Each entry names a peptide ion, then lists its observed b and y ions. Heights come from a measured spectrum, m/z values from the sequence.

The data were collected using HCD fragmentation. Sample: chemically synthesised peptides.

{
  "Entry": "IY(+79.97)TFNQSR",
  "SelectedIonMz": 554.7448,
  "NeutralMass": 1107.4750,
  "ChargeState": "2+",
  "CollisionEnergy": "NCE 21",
  "mass_to_charge": [175.119,262.151,357.121,390.210,458.169,498.203,504.252,605.237,651.321,719.280,752.369,847.339,995.398],
  "I": [4,11,73,10,16,3,19,6,19,4,100,4,36],
  "ann": ["y1","y2","b2","y3","b3","y7++","y4","b4","y5","b5","y6","b6","y7"]
}

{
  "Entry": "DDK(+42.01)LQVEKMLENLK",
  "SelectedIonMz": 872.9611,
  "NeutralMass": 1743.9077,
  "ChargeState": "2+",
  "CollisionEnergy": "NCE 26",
  "mass_to_charge": [147.113,260.197,374.240,401.167,503.282,514.251,642.309,672.881,686.345,741.378,743.366,747.407,757.934,799.908,815.448,870.420,875.502,1004.544,1103.613,1129.556,1231.672,1242.640,1344.755,1371.682,1485.725,1598.809],
  "I": [21,15,27,100,17,31,19,19,5,27,12,19,88,18,39,12,25,47,44,12,55,13,19,23,7,6],
  "ann": ["y1","y2","y3","b3","y4","b4","b5","y11++","b11++","b6","b12++","y6","y12++","b13++","y13++","b7","y7","y8","y9","b9","y10","b10","y11","b11","b12","b13"]
}

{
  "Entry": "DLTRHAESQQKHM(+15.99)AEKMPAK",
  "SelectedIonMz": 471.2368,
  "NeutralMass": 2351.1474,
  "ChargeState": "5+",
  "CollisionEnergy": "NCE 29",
  "mass_to_charge": [147.113,158.105,218.150,229.118,312.167,315.203,347.685,353.509,412.206,455.723,461.230,486.267,510.590,519.752,529.760,550.599,553.604,574.338,577.284,583.781,623.326,636.311,647.829,679.991,889.916],
  "I": [63,16,21,11,16,100,11,11,16,11,16,11,16,21,26,26,11,5,21,11,16,26,11,16,11],
  "ann": ["y1","y3++","y2","b2","b5++","y3","b6++","y9+++","b7++","b8++","y8++","b4","y13+++","b9++","y9++","b14+++","y14+++","y5","y15+++","b10++","b5","b16+++","b11++","b17+++","b15++"]
}

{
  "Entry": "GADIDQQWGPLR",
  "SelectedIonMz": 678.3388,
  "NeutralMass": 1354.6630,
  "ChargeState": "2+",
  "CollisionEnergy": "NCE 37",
  "mass_to_charge": [129.066,175.119,244.093,288.203,357.177,385.256,442.277,472.204,600.262,628.357,756.415,884.474,999.501,1112.585,1227.612],
  "I": [36,29,85,2,6,22,71,5,2,67,37,59,100,13,9],
  "ann": ["b2","y1","b3","y2","b4","y3","y4","b5","b6","y5","y6","y7","y8","y9","y10"]
}

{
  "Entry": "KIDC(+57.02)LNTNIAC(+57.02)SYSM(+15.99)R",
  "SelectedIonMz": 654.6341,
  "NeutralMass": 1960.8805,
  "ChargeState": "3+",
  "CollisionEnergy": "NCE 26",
  "mass_to_charge": [175.119,322.154,330.145,357.213,372.689,409.186,410.160,423.213,445.678,480.234,502.220,517.244,536.776,572.250,630.328,659.282,695.826,744.371,819.312,845.419,890.349,959.461,1003.434,1072.546,1117.476,1143.583],
  "I": [2,2,3,4,1,16,24,11,9,21,4,5,32,20,15,54,1,15,100,12,97,77,9,20,2,17],
  "ann": ["y1","y2","y5++","b3","b6++","y3","y6++","b7++","y7++","b8++","y8++","b4","b9++","y4","b5","y5","b12++","b6","y6","b7","y7","b8","y8","b9","y9","b10"]
}